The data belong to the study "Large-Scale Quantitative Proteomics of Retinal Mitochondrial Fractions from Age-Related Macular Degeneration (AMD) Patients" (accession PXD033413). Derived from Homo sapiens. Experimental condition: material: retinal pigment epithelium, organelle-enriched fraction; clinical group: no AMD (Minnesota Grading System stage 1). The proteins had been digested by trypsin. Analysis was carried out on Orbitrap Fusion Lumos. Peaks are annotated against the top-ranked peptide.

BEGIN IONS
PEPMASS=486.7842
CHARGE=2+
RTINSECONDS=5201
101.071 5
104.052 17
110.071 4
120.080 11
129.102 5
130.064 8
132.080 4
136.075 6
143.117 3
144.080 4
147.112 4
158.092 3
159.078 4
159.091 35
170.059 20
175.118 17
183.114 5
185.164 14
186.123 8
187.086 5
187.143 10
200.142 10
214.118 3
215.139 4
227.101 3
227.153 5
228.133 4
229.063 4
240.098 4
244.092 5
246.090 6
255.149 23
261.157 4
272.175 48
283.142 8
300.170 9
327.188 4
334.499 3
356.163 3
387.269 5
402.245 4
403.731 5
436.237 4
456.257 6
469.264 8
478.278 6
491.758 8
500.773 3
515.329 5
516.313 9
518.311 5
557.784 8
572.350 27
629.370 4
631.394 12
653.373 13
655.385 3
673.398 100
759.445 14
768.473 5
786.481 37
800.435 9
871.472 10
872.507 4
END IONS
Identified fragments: 175.118 (y1) | 402.245 (y3) | 515.329 (y4) | 572.350 (y5) | 673.398 (y6) | 786.481 (y7) | 300.170 (b2) | 158.092 (y1-17) | 655.385 (y6-18) | 768.473 (y7-18) | 272.175 (a2) | 159.078 (internal TG) | 187.143 (internal LT-28) | 215.139 (internal LT) | 228.133 (internal LN) | 159.091 (immonium W)
Interpretation: WLTGLNLR
Confidence: very high
PTMs: none
Formula: C45H73N13O11
Theoretical neutral mass: 971.5553 Da
Backbone bonds with an ion: 6 of 7
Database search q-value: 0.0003
Stretches of unproven order: N6-L7
Likely interfering peptide: MNVDQAFHELVR/3 at m/z 486.91, with 246.090 (b2) | 387.269 (y3) | 516.313 (y4) | 653.373 (y5) | 800.435 (y6) | 871.472 (y7)